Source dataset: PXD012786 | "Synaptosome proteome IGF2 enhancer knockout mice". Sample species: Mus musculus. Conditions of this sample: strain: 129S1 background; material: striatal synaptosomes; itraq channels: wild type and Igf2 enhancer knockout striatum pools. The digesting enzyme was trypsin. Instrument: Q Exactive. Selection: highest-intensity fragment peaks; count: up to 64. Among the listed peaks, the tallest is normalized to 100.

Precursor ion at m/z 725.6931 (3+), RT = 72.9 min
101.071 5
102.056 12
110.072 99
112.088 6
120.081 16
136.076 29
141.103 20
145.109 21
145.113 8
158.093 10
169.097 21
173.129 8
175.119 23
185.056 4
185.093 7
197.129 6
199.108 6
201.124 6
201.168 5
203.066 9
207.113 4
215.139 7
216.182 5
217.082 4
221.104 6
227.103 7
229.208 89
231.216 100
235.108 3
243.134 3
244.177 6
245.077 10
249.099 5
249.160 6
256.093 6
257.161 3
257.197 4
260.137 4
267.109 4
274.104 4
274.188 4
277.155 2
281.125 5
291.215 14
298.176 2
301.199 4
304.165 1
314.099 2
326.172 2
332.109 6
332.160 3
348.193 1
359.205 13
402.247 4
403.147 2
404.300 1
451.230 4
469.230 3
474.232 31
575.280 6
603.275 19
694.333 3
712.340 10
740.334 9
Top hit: [iTRAQ4plex]-VN[Deamidated]DEHPAYLASDEITTVR [65%]; or something unlisted [35%]
Neutral mass: 2174.057 Da
Peak annotations: 175.119 y1 +R, 274.188 y2 +V, 244.177 b1 +[iTRAQ4plex]-V, 359.205 b2 +N[Deamidated], 474.232 b3 +D, 603.275 b4 +E, 740.334 b5 +H, 158.093 y1-NH3, 257.161 y2-NH3, 216.182 a1, 575.280 a4, 712.340 a5, 256.093 int ASD-H2O, 274.104 int ASD, 314.099 int SDE-H2O, 332.109 int SDE, 332.160 int PAY, 348.193 int AYL, 403.147 int ASDE, 102.056 immonium E, 110.072 immonium H, 112.088 immonium R-NH3, 136.076 immonium Y, 145.109 cleaved tag